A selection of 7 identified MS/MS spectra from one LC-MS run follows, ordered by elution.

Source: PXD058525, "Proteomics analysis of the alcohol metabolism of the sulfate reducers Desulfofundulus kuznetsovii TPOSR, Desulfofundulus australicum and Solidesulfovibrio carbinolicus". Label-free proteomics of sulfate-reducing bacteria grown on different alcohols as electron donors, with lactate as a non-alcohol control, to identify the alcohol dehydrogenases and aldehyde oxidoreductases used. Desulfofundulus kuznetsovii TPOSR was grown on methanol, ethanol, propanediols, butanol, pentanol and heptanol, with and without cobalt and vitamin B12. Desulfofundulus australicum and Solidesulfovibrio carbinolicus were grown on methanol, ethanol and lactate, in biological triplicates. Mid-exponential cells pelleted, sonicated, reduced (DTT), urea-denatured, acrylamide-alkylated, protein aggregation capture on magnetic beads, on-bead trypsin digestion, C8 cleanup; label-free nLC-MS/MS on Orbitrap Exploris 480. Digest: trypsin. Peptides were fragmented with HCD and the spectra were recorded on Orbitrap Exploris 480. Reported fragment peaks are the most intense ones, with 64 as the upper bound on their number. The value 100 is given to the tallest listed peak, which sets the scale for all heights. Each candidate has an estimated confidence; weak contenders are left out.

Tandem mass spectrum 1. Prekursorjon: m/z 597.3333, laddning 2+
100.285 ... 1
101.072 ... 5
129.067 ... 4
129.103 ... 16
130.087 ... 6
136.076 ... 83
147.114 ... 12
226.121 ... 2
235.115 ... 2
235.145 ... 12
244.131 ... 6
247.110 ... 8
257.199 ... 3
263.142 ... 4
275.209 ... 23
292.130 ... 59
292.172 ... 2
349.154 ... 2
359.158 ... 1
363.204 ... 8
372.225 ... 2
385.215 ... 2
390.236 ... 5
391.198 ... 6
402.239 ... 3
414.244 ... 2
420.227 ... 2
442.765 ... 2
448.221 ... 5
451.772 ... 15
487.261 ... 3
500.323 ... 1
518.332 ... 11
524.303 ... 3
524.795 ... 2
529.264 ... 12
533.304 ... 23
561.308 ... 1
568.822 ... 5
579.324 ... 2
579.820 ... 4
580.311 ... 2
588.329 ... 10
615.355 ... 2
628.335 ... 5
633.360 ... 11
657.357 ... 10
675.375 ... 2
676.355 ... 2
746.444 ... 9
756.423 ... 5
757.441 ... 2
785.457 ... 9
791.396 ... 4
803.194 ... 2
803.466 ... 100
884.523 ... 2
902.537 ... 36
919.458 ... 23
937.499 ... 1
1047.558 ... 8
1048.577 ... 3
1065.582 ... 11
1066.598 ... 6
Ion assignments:
* 147.114 = y1 +K
* 275.209 = y2 +K
* 390.236 = y3 +D
* 518.332 = y4 +K
* 633.360 = y5 +D
* 746.444 = y6 +I
* 803.466 = y7 +G
* 402.239 = y7(2+)
* 902.537 = y8 +V
* 451.772 = y8(2+)
* 533.304 = y9(2+) +Y
* 568.822 = y10(2+) +A
* 129.067 = b2 +GA
* 292.130 = b3 +Y
* 391.198 = b4 +V
* 448.221 = b5 +G
* 561.308 = b6 +I
* 919.458 = b9 +DKD
* 1047.558 = b10 +K
* 129.103 = y1-18
* 130.087 = y1-17
* 257.199 = y2-18
* 372.225 = y3-18
* 500.323 = y4-18
* 615.355 = y5-18
* 785.457 = y7-18
* 884.523 = y8-18
* 442.765 = y8-18(2+)
* 1048.577 = y9-17
* 524.303 = y9-18(2+)
* 524.795 = y9-17(2+)
* 101.072 = a2
* 363.204 = a4
* 420.227 = a5
* 588.329 = precursor-18(2+)
* 235.145 = YV-28 internal
* 244.131 = DK internal
* 263.142 = YV internal
* 359.158 = DKD internal
* 136.076 = imm Y
Call: GAYVGIDKDKK, 99%
Precursor error: +5.7 ppm

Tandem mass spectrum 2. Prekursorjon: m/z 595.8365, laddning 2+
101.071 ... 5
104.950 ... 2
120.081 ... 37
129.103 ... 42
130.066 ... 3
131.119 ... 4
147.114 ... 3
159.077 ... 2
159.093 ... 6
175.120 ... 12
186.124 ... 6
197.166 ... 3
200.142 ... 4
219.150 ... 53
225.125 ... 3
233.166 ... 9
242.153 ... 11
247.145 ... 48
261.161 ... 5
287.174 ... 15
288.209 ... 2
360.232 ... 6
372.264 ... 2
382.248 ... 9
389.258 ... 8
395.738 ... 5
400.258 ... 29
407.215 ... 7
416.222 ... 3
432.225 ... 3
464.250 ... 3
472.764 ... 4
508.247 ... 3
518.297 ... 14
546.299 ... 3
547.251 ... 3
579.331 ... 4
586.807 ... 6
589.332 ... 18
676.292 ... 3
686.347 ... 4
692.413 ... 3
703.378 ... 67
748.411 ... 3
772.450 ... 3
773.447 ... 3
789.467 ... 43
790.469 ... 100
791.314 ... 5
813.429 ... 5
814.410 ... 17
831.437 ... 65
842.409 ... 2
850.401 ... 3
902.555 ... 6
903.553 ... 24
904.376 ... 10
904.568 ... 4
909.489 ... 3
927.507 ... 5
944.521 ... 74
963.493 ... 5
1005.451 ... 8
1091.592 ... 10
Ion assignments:
* 175.120 = y1 +R
* 518.297 = y4 +ETI
* 589.332 = y5 +A
* 703.378 = y6 +N
* 831.437 = y7 +Q
* 416.222 = y7(2+)
* 944.521 = y8 +L
* 472.764 = y8(2+)
* 1091.592 = y9 +F
* 546.299 = y9(2+)
* 247.145 = b2 +VF
* 360.232 = b3 +L
* 686.347 = y6-17
* 813.429 = y7-18
* 814.410 = y7-17
* 407.215 = y7-18(2+)
* 464.250 = y8-17(2+)
* 219.150 = a2
* 233.166 = FL-28 internal
* 242.153 = LQ internal
* 261.161 = FL internal
* 101.071 = imm Q
* 120.081 = imm F
Call: VFLQNAETIR, 99%
Precursor error: +10.8 ppm
Further peaks fit a co-eluting peptide: TGKLPIGTFVR/2 at m/z 594.86, with b2 159.077, b3 287.174, b4 400.258, y5 579.331, y6 692.413, y7 789.467, y8 902.555

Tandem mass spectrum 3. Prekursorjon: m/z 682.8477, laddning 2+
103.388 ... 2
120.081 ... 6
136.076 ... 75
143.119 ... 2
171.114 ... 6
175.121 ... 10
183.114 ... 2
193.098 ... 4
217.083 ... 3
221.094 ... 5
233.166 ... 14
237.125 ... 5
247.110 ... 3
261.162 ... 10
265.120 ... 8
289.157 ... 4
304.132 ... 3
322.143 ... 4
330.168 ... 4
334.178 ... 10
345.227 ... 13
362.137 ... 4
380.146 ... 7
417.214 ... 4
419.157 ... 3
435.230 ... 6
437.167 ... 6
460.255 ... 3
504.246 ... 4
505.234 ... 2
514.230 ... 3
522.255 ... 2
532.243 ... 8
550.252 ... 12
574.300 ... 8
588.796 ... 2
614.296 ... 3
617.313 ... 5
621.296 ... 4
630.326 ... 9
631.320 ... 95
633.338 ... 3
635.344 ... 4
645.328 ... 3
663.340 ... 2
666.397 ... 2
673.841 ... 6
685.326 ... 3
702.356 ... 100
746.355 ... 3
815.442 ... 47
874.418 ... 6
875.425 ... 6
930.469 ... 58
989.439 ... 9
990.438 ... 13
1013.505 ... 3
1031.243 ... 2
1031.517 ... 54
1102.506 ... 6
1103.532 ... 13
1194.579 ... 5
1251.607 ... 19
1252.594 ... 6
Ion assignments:
* 175.121 = y1 +R
* 345.227 = y3 +AV
* 460.255 = y4 +D
* 574.300 = y5 +N
* 631.320 = y6 +G
* 702.356 = y7 +A
* 815.442 = y8 +L
* 930.469 = y9 +D
* 1031.517 = y10 +T
* 1194.579 = y11 +Y
* 1251.607 = y12 +G
* 171.114 = b2 +LG
* 334.178 = b3 +Y
* 435.230 = b4 +T
* 550.252 = b5 +D
* 663.340 = b6 +L
* 614.296 = y6-17
* 685.326 = y7-17
* 1013.505 = y10-18
* 588.796 = y11-18(2+)
* 417.214 = b4-18
* 532.243 = b5-18
* 645.328 = b6-18
* 143.119 = a2
* 635.344 = a6
* 673.841 = precursor-18(2+)
* 193.098 = GY-28 internal
* 217.083 = TD internal
* 221.094 = GY internal
* 237.125 = YT-28 internal
* 247.110 = YT-18 internal
* 265.120 = YT internal
* 304.132 = GYT-18 internal
* 322.143 = GYT internal
* 330.168 = TDL internal
* 362.137 = YTD-18 internal
* 380.146 = YTD internal
* 437.167 = GYTD internal
* 136.076 = imm Y
Call: LGYTDLAGNDAVR, 99%
Precursor error: +5.6 ppm

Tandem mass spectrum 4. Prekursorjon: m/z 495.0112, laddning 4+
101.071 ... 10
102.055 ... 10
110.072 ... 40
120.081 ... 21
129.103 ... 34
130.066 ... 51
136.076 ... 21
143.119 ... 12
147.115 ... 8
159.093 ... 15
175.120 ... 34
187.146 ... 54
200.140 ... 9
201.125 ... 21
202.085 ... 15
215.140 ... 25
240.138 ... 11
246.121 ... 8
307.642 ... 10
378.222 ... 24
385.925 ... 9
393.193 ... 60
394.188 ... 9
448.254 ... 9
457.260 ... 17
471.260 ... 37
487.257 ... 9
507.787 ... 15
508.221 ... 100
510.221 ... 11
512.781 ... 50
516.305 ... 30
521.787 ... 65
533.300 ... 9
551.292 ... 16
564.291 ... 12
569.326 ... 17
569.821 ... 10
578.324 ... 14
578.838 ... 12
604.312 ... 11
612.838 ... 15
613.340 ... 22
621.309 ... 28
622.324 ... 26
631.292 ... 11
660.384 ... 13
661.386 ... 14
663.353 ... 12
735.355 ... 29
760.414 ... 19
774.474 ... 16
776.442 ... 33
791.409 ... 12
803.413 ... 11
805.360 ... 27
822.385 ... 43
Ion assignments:
* 175.120 = y1 +R
* 393.193 = y3 +SM
* 508.221 = y4 +D
* 621.309 = y5 +I
* 735.355 = y6 +N
* 822.385 = y7 +S
* 516.305 = b4
* 378.222 = b7(2+) +PAA
* 471.260 = b8(2+) +W
* 521.787 = b9(2+) +T
* 578.324 = b10(2+) +I
* 805.360 = y7-17
* 512.781 = b9-18(2+)
* 569.326 = b10-18(2+)
* 569.821 = b10-17(2+)
* 612.838 = b11-18(2+)
* 613.340 = b11-17(2+)
* 187.146 = TI-28 internal
* 201.125 = IS internal
* 202.085 = SN internal
* 215.140 = TI internal
* 240.138 = PAA internal
* 110.072 = imm H
* 159.093 = imm W
Call: HKLHPAAWTISNIDSMR, 99%
Precursor error: +5.4 ppm

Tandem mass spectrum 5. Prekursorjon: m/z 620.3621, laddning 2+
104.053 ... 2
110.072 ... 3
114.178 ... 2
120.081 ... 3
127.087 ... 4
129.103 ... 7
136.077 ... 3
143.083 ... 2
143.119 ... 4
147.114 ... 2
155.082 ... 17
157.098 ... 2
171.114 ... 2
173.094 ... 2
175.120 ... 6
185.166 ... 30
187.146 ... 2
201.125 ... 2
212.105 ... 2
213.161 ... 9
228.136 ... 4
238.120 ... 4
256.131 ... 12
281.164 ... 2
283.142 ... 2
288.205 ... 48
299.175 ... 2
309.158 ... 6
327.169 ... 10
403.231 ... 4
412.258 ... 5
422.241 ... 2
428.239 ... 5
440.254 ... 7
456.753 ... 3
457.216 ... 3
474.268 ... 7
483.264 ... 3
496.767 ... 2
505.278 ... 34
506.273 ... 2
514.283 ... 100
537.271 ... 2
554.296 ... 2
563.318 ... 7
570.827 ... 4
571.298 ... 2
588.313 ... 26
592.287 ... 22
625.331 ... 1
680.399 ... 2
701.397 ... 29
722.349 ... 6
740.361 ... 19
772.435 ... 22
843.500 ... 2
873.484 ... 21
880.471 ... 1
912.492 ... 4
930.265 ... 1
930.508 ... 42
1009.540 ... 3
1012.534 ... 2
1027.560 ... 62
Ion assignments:
* 175.120 = y1 +R
* 288.205 = y2 +L
* 403.231 = y3 +D
* 474.268 = y4 +A
* 588.313 = y5 +N
* 701.397 = y6 +L
* 772.435 = y7 +A
* 873.484 = y8 +T
* 930.508 = y9 +G
* 1027.560 = y10 +P
* 514.283 = y10(2+)
* 570.827 = y11(2+) +L
* 213.161 = b2 +VL
* 428.239 = y8-18(2+)
* 912.492 = y9-18
* 456.753 = y9-18(2+)
* 1009.540 = y10-18
* 505.278 = y10-18(2+)
* 185.166 = a2
* 127.087 = PG-28 internal
* 155.082 = PG internal
* 173.094 = TA internal
* 228.136 = LN internal
* 238.120 = PGT-18 internal
* 256.131 = PGT internal
* 299.175 = ALN internal
* 327.169 = PGTA internal
* 440.254 = PGTAL internal
* 554.296 = PGTALN internal
Call: VLPGTALNADLR, 99%
Precursor error: +9.2 ppm

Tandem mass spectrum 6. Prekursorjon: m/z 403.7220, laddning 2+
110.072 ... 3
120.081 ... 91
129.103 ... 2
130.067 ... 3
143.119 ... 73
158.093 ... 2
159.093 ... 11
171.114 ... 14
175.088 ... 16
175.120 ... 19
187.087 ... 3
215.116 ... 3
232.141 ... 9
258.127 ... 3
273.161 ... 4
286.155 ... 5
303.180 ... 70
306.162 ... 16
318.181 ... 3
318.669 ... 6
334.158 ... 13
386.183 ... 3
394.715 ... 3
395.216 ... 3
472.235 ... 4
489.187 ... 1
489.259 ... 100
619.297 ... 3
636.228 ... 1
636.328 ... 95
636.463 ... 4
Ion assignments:
* 175.120 = y1 +R
* 232.141 = y2 +G
* 303.180 = y3 +A
* 489.259 = y4 +W
* 636.328 = y5 +F
* 318.669 = y5(2+)
* 171.114 = b2 +GL
* 318.181 = b3 +F
* 158.093 = y1-17
* 215.116 = y2-17
* 286.155 = y3-17
* 472.235 = y4-17
* 619.297 = y5-17
* 143.119 = a2
* 394.715 = precursor-18(2+)
* 258.127 = WA internal
* 306.162 = FW-28 internal
* 334.158 = FW internal
* 120.081 = imm F
* 159.093 = imm W
Call: GLFWAGR, 99%
Precursor error: +7.4 ppm

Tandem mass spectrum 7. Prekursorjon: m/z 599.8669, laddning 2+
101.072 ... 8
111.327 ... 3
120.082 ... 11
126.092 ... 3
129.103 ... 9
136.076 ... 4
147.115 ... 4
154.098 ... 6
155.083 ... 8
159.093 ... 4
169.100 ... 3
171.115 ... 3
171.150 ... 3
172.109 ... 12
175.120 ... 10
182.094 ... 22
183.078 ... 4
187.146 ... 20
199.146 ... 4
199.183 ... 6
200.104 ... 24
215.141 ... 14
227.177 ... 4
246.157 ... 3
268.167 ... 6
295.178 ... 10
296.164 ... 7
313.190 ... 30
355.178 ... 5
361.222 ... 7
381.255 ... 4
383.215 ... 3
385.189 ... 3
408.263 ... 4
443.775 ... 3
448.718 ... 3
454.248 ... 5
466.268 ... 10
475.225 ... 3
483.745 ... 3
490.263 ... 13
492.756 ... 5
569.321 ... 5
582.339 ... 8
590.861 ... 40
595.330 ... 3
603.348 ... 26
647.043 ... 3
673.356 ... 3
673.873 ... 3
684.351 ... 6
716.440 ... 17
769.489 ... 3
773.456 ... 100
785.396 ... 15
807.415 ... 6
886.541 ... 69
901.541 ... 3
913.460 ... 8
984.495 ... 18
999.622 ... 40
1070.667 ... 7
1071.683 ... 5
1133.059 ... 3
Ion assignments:
* 175.120 = y1 +R
* 361.222 = y3 +SV
* 490.263 = y4 +E
* 603.348 = y5 +I
* 716.440 = y6 +L
* 773.456 = y7 +G
* 886.541 = y8 +L
* 443.775 = y8(2+)
* 999.622 = y9 +I
* 1070.667 = y10 +A
* 200.104 = b2 +QA
* 313.190 = b3 +I
* 182.094 = b2-18
* 183.078 = b2-17
* 295.178 = b3-18
* 296.164 = b3-17
* 408.263 = b4-18
* 466.268 = b5-17
* 101.072 = a1
* 172.109 = a2
* 590.861 = precursor-18(2+)
* 171.115 = LG internal
* 199.183 = IL-28 internal
* 227.177 = IL internal
Call: QAILGLIESVR, 99%
Precursor error: +9.3 ppm